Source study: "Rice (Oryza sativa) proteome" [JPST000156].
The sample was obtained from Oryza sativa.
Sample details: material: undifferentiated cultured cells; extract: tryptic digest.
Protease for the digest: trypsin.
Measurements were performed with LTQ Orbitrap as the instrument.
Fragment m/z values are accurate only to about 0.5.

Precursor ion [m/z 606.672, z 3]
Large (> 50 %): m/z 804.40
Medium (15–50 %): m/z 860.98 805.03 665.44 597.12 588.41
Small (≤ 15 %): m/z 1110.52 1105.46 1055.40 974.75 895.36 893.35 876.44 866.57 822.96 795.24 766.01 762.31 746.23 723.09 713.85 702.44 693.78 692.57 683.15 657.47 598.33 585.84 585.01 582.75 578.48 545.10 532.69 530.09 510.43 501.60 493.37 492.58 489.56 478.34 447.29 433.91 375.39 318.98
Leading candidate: PLYDC[Carbamidomethyl]MLLVKPLVTR - firm
Chemical formula: C83H140N20O21S2
Calculated mass: 1816.9943 Da
Matched intensity: 32%
Bond coverage: 4 of 14
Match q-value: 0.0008
Precursor neutral mass: 1816.994 Da
Assignments: y13++ = 804.40; y14++ = 860.98; y10++ or y5 = 585.84; b4 = 489.56; y3 = 375.39